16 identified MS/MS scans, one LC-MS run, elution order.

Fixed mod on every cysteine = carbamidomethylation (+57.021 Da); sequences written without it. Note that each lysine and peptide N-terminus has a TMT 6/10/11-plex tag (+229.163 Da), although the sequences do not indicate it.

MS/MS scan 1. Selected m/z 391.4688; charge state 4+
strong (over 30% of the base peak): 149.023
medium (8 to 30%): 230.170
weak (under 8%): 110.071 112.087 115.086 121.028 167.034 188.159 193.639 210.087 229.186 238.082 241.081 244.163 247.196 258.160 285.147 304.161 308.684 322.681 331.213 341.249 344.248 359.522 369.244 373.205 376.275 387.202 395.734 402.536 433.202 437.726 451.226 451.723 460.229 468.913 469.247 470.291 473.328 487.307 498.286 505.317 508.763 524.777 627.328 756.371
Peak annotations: imm R-NH3 112.087; b1++ 193.639; whole tag 230.170; b2++ 258.160; b3++ 322.681; y3++ 331.213; y1 376.275; b4++ 387.202; y4++ 395.734; b5++ 451.723; y2-H2O 487.307; b2-NH3 498.286; y2 505.317; y6++ 524.777; b3-NH3 627.328; b4-NH3 756.371
Leading candidate: REEEEREK (90%)
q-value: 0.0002 | Source protein: Luc7-like protein 3 (LUC7L3, O95232)

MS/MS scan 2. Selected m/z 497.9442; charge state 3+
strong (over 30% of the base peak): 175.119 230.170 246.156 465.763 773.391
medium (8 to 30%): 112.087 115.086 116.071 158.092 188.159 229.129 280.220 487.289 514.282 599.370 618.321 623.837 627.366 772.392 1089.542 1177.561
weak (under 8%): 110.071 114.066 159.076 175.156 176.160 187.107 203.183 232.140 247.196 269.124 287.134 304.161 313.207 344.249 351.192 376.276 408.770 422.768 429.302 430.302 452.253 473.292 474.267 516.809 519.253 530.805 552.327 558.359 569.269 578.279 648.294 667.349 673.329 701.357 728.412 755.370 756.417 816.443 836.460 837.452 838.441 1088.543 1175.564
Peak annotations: imm R-NH3 112.087; y1-NH3 158.092; y1 175.119; y2-NH3 229.129; whole tag 230.170; y2 246.156; b3++ 422.768; b4++ 487.289; y5 519.253; b5++ 530.805; b7++ 623.837; y6 648.294
Leading candidate: KQEESADAR (99%)
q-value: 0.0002 | Source protein: Protein flightless-1 homolog (FLII, Q13045)

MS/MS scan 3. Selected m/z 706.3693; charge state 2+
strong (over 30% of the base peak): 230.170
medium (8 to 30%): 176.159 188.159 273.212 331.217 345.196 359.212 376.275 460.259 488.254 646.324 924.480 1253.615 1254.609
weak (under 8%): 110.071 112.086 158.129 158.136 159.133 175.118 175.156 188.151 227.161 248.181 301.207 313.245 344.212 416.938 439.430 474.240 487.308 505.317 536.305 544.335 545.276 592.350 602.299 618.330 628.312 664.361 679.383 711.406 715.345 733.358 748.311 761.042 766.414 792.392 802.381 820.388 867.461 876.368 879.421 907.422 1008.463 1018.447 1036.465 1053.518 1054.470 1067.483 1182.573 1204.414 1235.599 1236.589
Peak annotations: whole tag 230.170; a1 331.217; b1 359.212; y1 376.275; a2 460.259; y2-H2O 487.308; b2 488.254; y2 505.317; b3 545.276; y3 592.350; a4 618.330; b4-H2O 628.312; b4 646.324; y4 679.383; b5-H2O 715.345; b5 733.358; y5 766.414; a6 792.392; b6-H2O 802.381; b6 820.388; y6 867.461; a7 879.421; b7 907.422; y7 924.480; a8 1008.463; b8-H2O 1018.447; b8 1036.465; y8 1053.518
Leading candidate: EEGTSSSEK (99%)
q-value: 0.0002 | Source protein: Transcriptional regulator ATRX (ATRX, P46100)

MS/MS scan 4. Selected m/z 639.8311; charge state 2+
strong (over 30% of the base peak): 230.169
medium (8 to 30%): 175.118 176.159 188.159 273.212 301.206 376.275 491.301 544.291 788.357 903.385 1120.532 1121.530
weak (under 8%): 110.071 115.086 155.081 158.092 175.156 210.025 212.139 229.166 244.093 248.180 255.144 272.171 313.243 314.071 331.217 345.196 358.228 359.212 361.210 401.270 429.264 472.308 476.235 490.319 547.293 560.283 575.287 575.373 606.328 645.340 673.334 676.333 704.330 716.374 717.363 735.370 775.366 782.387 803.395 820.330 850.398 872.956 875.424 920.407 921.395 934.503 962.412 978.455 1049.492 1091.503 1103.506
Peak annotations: whole tag 230.169; int GAD 244.093; a1 273.212; b1 301.206; b2 358.228; y1 376.275; a3 401.270; b3 429.264; y2 491.301; b4 544.291; y3 606.328; a5 645.340; b5 673.334; y4-H2O 717.363; y4 735.370; b6 788.357; y5 850.398; b7 903.385; y7 978.455
Leading candidate: AGADEDDK (99%)
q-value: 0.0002 | Source protein: Bromodomain-containing protein 2 (BRD2, P25440)

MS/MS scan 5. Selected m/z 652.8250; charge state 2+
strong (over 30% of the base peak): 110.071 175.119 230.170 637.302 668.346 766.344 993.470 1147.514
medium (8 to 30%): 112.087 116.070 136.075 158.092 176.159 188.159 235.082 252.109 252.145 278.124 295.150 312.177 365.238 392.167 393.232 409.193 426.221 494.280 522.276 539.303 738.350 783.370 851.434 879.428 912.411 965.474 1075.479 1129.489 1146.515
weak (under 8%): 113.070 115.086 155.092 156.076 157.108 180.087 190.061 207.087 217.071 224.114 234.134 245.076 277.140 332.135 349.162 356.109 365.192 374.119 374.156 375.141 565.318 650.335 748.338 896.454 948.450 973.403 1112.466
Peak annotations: imm H 110.071; imm R-NH3 112.087; imm Y 136.075; y1-H2O 157.108; y1-NH3 158.092; y1 175.119; int NH-CO 224.114; whole tag 230.170; int ED 245.076; int NH 252.109; y2-NH3 295.150; y2 312.177; int EDE-H2O 356.109; int INH 365.192; a1 365.238; int EDE 374.119; b1 393.232; y3-NH3 409.193; y3 426.221; a2 494.280; b2 522.276; y4 539.303; b3 637.302; y5-H2O 650.335; y5 668.346; a4 738.350; b4-H2O 748.338; b4 766.344; y6 783.370; a5 851.434; b5 879.428; y7 912.411; a6 965.474; b6 993.470
Leading candidate: YEDEINHR (99%)
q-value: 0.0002 | Source protein: Keratin, type II cytoskeletal 7 (KRT7, P08729)

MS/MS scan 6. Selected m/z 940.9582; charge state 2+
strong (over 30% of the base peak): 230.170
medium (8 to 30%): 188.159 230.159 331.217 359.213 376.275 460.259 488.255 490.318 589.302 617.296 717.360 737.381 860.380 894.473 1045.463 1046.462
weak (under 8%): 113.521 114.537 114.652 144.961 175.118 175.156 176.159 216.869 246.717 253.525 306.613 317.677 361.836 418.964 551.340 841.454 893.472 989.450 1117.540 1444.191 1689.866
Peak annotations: whole tag 230.170; a1 331.217; b1 359.213; y1 376.275; a2 460.259; b2 488.255; y2 490.318; a3 589.302; b3 617.296; y4 737.381; b5 860.380; y6 893.472; y6 iso1 894.473; b7 1045.463; b7 iso1 1046.462
Leading candidate: EEEQDQGVSCNK (99%)
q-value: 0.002 | Source protein: AT-rich interactive domain-containing protein 1A (ARID1A, O14497)

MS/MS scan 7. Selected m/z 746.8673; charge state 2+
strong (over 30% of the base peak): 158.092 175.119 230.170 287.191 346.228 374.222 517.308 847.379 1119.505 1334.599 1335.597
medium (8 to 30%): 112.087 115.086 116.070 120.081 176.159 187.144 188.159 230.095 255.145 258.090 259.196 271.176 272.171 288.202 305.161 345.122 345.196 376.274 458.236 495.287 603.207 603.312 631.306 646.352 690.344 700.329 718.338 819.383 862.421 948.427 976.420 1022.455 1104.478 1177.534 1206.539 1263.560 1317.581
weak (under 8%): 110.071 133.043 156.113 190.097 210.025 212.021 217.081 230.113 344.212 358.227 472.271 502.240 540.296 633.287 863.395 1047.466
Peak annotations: imm R-NH3 112.087; imm C(cam) 133.043; y1-NH3 158.092; y1 175.119; int SE 217.081; int PC-CO 230.095; int AGT 230.113; whole tag 230.170; int PC 258.090; a1 259.196; y2-NH3 271.176; b1 287.191; y2 288.202; int SPC 345.122; a2 346.228; b2 374.222; y5 517.308; int PCSEE 603.207; a4 603.312; b4 631.306; y6 646.352; a5 690.344; b5-H2O 700.329; b5 718.338; a6 819.383; b6 847.379; y8 862.421; a7 948.427; b7 976.420; y9 1022.455; b8 1047.466; b9 1104.478; y10 1119.505; y11 1206.539
Leading candidate: GSPCSEEAGTLR (99%)
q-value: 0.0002 | Source protein: Fanconi anemia group I protein (FANCI, Q9NVI1)

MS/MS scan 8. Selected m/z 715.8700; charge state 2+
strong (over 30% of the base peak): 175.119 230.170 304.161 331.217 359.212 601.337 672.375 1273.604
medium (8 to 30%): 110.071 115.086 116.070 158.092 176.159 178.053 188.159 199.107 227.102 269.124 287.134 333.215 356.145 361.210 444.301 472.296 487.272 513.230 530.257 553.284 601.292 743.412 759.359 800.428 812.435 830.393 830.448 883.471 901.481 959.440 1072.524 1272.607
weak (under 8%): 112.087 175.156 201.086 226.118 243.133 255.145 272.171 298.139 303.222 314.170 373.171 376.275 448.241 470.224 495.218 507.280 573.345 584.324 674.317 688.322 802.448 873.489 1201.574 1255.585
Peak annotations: imm R-NH3 112.087; y1-NH3 158.092; y1 175.119; int PE-CO 199.107; int EA 201.086; int PE 227.102; whole tag 230.170; int LE 243.133; y2-NH3 287.134; int APE 298.139; y2 304.161; int LEA 314.170; a1 331.217; int PEE 356.145; b1 359.212; a2 444.301; b2 472.296; y4-NH3 513.230; y4 530.257; a3 573.345; y5 601.292; b3 601.337; b4 672.375; y6 688.322; b5 743.412; y7 759.359; a6 802.448; b6-H2O 812.435; y8 830.393; b6 830.448; a7 873.489; b7-H2O 883.471; b7 901.481; y9 959.440; y10 1072.524
Leading candidate: ELEAASAPEER (99%)
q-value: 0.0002 | Source protein: Eukaryotic translation initiation factor 4 gamma 3 (EIF4G3, O43432)

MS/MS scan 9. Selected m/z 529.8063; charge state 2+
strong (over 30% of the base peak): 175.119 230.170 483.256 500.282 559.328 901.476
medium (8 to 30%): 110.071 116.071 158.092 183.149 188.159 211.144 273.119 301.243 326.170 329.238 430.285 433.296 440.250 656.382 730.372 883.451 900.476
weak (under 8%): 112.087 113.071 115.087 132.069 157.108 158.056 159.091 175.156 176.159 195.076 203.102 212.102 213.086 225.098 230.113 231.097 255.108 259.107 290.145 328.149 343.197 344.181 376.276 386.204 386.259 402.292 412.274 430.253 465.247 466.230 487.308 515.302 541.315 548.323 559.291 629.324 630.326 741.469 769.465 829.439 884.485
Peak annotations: imm R-NH3 112.087; y1-H2O 157.108; y1-NH3 158.092; y1 175.119; int PL-CO 183.149; int TE-CO 203.102; int PL 211.144; int TE-H2O 213.086; whole tag 230.170; int TE 231.097; y2-NH3 273.119; y2 290.145; a1 301.243; int PLD 326.170; int TEP 328.149; b1 329.238; y3-NH3 386.204; a2 402.292; b2-H2O 412.274; b2 430.285; y4-NH3 483.256; y4 500.282; b3-H2O 541.315; b3 559.328; y5 629.324; b4 656.382; y6 730.372; a5 741.469; b5 769.465; b6 884.485
Leading candidate: VTEPLDR (99%)
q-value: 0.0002 | Source protein: Cadherin-1 (CDH1, P12830)

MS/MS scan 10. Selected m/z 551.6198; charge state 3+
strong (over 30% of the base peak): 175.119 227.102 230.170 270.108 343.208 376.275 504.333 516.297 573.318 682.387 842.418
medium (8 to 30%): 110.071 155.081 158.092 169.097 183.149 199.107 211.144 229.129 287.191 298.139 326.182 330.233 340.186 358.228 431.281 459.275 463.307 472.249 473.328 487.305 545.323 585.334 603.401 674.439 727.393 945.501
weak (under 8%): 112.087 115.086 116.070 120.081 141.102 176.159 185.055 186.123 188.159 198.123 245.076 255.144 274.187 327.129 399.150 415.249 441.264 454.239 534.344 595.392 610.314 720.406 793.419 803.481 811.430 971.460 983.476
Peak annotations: imm R-NH3 112.087; int PA-CO 141.102; int GP 155.081; y1-NH3 158.092; int PA 169.097; y1 175.119; int PL-CO 183.149; int EP-CO 199.107; int PL 211.144; int EP 227.102; y2-NH3 229.129; whole tag 230.170; int DE 245.076; int PGD 270.108; b1 287.191; int EPA 298.139; y3-NH3 326.182; int GPGD 327.129; a2 330.233; int EPL 340.186; y3 343.208; b2 358.228; int PGDE 399.150; a3 431.281; b3-H2O 441.264; y4-H2O 454.239; b3 459.275; y4 472.249; b4 516.297; a5 545.323; b5 573.318; y5 585.334; y6 682.387; b7 727.393; y7-H2O 793.419; y7 811.430; b8 842.418; b9 971.460; y9 983.476
Leading candidate: GATGGPGDEPLEPAR (99%)
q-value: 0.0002 | Source protein: LIM domain-containing protein ajuba (AJUBA, Q96IF1)

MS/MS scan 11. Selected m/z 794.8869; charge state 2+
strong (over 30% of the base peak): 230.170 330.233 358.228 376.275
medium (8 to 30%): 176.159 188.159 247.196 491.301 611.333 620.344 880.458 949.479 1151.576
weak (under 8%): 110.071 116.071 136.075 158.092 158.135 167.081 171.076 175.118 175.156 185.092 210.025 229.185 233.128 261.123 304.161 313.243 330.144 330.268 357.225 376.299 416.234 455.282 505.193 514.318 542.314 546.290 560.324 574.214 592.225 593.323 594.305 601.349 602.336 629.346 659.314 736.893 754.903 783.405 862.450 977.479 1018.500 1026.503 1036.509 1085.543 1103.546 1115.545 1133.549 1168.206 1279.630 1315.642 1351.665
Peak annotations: imm Y 136.075; int PS-H2O 167.081; int PS 185.092; whole tag 230.170; int PY-CO 233.128; int PY 261.123; a1 330.233; b1 358.228; y1 376.275; b2 455.282; y2 491.301; int PYED 505.193; a3 514.318; b3 542.314; y3-H2O 602.336; b4-H3PO4 611.333; y3 620.344; y4 783.405; y5-H2O 862.450; y5 880.458; y6-H3PO4 949.479; y7-H3PO4 1036.509
Leading candidate: QPSS[Phospho]PYEDK (99%)
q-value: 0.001 | Source protein: Serine/arginine repetitive matrix protein 2 (SRRM2, Q9UQ35)

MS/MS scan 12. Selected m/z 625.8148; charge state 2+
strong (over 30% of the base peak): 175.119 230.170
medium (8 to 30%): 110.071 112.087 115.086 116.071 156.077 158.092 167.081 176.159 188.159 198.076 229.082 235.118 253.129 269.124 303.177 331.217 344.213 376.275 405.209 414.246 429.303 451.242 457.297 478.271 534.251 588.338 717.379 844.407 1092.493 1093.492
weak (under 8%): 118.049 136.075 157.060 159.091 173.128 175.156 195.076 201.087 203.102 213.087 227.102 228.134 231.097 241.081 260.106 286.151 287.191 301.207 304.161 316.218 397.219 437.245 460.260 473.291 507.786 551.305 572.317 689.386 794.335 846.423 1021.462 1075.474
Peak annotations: imm R-NH3 112.087; y1-NH3 158.092; y1 175.119; whole tag 230.170; y2-H2O 286.151; y2 304.161; a1 316.218; b1 344.213; y3 405.209; a2 429.303; b2 457.297; y4 534.251; b3 588.338; a4 689.386; b4 717.379; y6 794.335; b5 846.423
Leading candidate: NIMEETER (99%)
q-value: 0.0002 | Source protein: RING finger protein 214 (RNF214, Q8ND24)

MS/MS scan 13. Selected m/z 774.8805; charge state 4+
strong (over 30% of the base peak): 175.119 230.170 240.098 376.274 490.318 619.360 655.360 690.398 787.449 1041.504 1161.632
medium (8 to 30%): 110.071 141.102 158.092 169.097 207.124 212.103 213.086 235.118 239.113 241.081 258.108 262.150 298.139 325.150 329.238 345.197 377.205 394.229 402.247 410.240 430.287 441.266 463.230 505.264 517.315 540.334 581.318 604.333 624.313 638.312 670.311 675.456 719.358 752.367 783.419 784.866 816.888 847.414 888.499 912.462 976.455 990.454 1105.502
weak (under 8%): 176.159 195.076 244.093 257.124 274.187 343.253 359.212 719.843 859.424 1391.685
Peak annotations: imm H 110.071; whole tag 230.170; int PAE 298.139; y1 376.274; b1 377.205; y5++ 394.229; b2-CH4SO 441.266; int EPHV 463.230; y2 490.318; b2 505.264; b3-CH4SO 540.334; b3 604.333; y3 619.360; b4-CH4SO 655.360; b9++ 670.311; y4 690.398; b4 719.358; b10++ 719.843; b5-CH4SO 783.419; y5 787.449; b5 847.414; y6 888.499; b6-CH4SO 912.462; b6 976.455; b7-CH4SO 1041.504; b7 1105.502
Leading candidate: M[Oxidation]QVDQEEPHVEEQQQQTPAENK (99%)
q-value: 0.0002 | Source protein: Heat shock 70 kDa protein 4 (HSPA4, P34932)

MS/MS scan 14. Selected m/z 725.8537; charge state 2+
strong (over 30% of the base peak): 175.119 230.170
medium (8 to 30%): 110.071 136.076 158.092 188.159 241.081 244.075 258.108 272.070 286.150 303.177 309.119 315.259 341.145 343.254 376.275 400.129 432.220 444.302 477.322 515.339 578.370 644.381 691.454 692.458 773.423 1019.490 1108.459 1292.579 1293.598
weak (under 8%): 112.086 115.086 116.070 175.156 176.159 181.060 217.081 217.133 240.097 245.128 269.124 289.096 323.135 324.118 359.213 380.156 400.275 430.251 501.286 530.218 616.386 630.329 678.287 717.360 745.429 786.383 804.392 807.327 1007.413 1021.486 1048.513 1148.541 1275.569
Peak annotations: imm R-NH3 112.086; y1-NH3 158.092; y1 175.119; whole tag 230.170; y2-NH3 286.150; y2 303.177; a1 315.259; b1 343.254; y3 432.220; b2 444.302; b3 515.339; y4-NH3 530.218; a4 616.386; b4 644.381; y5 678.287; a5 745.429; b5 773.423; y6 807.327; y8 1007.413; b7 1019.490; y9 1108.459; b8 1148.541
Leading candidate: LTAEEMDEQR (99%)
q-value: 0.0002 | Source protein: Ras GTPase-activating-like protein IQGAP3 (IQGAP3, Q86VI3)

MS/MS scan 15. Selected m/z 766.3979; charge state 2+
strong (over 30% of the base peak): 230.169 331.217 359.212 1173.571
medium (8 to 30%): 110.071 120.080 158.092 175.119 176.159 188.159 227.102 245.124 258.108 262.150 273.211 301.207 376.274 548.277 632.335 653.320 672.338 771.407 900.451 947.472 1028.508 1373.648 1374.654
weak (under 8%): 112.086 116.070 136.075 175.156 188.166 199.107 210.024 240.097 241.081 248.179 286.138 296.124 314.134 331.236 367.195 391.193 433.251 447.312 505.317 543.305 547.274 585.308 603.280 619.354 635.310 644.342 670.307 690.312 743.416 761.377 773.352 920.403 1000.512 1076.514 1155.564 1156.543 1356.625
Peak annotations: imm R-NH3 112.086; y1-NH3 158.092; y1 175.119; int PE-CO 199.107; int PE 227.102; whole tag 230.169; int EQ-H2O 240.097; y2-NH3 245.124; int EQ 258.108; y2 262.150; int PES-H2O 296.124; int PES 314.134; a1 331.217; b1 359.212; y3 391.193; b3 585.308; y5 632.335; a4 644.342; int PESVEQ 670.307; b4 672.338; a5 743.416; y6 761.377; b5 771.407; b6 900.451; y8 947.472; a7 1000.512; b7 1028.508; y9 1076.514; y10-H2O 1155.564; y10-NH3 1156.543; y10 1173.571
Leading candidate: EPESVEQLESR (90%)
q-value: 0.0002 | Source protein: Sorting nexin-8 (SNX8, Q9Y5X2)

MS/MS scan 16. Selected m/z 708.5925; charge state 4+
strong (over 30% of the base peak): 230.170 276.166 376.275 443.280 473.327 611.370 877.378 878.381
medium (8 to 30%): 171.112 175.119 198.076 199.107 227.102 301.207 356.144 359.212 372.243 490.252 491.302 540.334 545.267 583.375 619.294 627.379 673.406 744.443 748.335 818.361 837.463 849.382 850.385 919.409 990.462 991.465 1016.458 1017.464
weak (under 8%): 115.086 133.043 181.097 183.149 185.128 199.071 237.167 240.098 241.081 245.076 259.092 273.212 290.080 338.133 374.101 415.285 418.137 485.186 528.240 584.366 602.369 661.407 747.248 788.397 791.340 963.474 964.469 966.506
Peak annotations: imm C(cam) 133.043; int AL 185.128; int PE-CO 199.107; int PE 227.102; whole tag 230.170; y2++ 237.167; int EE-H2O 241.081; int DE 245.076; int EE 259.092; a1 273.212; int EC 290.080; b1 301.207; int PEE-H2O 338.133; int PEE 356.144; b2 372.243; y1 376.275; a3 415.285; int CEQ 418.137; b3 443.280; y2 473.327; int PEEE 485.186; b4 540.334; a5 583.375; y3 602.369; b5 611.370; y4 673.406; y5 744.443; int PEEEM[Oxidation]D 747.248; b7 837.463; b8 966.506
Leading candidate: AAAPAPEEEM[Oxidation]DECEQALAAEPK (99%)
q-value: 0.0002 | Source protein: Elongation factor 1-gamma (EEF1G, P26641)

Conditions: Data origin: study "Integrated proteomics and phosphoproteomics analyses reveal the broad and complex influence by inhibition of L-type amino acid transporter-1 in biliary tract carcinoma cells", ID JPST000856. Sample from Homo sapiens. Sample details: strain: KKU-213; material: biliary tract cancer cells; extract: whole proteome. The digestion used trypsin. The instrument in this experiment was Q Exactive.